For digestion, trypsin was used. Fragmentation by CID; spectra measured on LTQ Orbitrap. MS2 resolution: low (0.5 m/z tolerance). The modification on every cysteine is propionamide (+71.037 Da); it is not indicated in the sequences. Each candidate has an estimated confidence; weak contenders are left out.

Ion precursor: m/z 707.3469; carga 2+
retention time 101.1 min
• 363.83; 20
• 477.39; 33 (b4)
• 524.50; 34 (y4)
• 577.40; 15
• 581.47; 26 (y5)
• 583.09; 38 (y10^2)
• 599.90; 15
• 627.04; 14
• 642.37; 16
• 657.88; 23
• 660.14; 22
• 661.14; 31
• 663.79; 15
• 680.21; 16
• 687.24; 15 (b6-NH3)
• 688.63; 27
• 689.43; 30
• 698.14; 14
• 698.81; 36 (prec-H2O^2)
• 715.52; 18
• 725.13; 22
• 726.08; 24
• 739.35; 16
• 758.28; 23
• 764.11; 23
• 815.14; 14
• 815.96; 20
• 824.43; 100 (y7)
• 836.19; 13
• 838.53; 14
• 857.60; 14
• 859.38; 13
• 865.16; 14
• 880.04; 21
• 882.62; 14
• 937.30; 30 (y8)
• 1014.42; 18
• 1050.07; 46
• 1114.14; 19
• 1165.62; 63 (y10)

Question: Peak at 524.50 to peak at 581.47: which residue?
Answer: The distance between the peaks is 56.97, which fits the residue mass of glycine (G), 57.02.

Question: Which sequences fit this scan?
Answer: TFDLINEGFTEK
Estimated confidence: secure
Competing matches: none

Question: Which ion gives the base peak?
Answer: It is y7 at m/z 824.43: the last 7 residues (NEGFTEK), charge 1+.